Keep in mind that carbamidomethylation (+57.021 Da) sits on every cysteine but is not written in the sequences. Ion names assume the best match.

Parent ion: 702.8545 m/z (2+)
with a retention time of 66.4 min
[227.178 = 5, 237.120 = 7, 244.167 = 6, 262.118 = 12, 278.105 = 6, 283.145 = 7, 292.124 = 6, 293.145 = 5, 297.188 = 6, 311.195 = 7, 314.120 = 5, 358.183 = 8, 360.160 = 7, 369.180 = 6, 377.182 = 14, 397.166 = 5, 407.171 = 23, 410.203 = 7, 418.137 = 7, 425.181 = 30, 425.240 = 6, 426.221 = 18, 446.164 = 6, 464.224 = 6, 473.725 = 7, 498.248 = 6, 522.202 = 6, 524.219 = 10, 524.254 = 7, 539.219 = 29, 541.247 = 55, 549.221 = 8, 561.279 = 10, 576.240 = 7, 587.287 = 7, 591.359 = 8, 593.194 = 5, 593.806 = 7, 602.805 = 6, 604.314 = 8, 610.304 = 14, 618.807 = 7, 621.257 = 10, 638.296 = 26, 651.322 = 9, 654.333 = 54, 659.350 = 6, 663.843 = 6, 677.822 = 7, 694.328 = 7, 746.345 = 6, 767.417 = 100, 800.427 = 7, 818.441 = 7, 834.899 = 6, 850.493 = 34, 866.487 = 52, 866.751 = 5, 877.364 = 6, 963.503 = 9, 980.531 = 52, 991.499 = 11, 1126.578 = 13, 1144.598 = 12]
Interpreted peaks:
m/z 262.12: b(2)
m/z 377.18: internal YNV
m/z 407.17: b(3)-H2O
m/z 425.18: b(3)
m/z 425.24: y(7)-NH3++
m/z 426.22: y(3)
m/z 522.20: b(4)-NH3
m/z 524.22: y(4)-NH3
m/z 524.25: internal FYNV
m/z 539.22: b(4)
m/z 541.25: y(4)
m/z 621.26: b(5)-NH3
m/z 638.30: b(5)
m/z 654.33: y(5)
m/z 767.42: y(6)
m/z 866.49: y(7)
m/z 963.50: y(8)-NH3
m/z 980.53: y(8)
m/z 1126.58: y(9)-NH3
Peptide call: NFYNVLLDNHR
Match confidence: 0.99
Alternative assignments: none in contention
PTMs: none | Precursor error: -0.1 ppm | Cleavages seen: 7 of 10 | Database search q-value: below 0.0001 | Source protein: ATP synthase subunit 5, mitochondrial (atp5, O74479) | Protein positions: 110-120 | Protein's organism: Schizosaccharomyces pombe | Neutral mass: 1403.694 Da | Stretches of unproven order: N1-F2, N9-R11

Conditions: The sample was taken from Schizosaccharomyces pombe 927. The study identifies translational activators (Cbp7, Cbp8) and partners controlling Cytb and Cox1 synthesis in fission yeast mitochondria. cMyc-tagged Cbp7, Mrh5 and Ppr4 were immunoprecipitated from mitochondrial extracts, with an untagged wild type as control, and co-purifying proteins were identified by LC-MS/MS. Anti-cMyc immunoprecipitation from mitochondria (Mg2+), short SDS-PAGE migration, Coomassie staining, in-gel trypsin digestion; nanoElute C18 Aurora column 100 min gradient, timsTOF Pro PASEF DDA, m/z 100-1700. Recorded for this sample: material: mitochondria; extract: anti-cMyc immunoprecipitate. Cleaved with trypsin. The mass spectrometer was timsTOF Pro.